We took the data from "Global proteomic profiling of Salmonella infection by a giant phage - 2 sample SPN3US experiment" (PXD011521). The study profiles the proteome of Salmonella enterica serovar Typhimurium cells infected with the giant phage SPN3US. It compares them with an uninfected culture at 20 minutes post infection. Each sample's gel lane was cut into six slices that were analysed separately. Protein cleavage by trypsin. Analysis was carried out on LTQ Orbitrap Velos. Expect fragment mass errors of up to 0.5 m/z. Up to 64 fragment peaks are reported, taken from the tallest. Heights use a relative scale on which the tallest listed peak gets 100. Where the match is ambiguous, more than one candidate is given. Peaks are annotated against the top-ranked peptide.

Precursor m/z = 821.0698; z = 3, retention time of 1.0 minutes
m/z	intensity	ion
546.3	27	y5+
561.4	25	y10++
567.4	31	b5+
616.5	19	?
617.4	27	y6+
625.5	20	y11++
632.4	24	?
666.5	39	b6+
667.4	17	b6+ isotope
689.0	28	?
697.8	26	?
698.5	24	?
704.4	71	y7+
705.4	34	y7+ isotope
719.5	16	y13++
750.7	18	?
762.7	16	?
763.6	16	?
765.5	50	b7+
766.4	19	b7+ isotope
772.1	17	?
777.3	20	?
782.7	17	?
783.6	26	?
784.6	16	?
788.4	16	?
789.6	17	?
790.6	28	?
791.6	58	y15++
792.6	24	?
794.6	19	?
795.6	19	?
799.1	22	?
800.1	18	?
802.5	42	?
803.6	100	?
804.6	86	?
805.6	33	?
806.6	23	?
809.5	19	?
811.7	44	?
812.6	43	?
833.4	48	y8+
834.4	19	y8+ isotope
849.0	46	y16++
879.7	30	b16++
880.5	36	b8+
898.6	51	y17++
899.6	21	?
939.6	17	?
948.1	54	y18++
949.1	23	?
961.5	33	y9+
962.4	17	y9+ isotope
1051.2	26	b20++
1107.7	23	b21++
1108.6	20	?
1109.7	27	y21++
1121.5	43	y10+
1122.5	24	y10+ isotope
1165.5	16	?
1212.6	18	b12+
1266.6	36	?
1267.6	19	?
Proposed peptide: DKPIIVVDGSGMQC[+57.0215]QESANALTK
Confidence in the match: confident
Could also be: none
Elemental formula: C102H173N29O37S2 | Mass error: -4.6 ppm | Share of listed intensity explained: 49% | Bonds covered: 15 of 22 | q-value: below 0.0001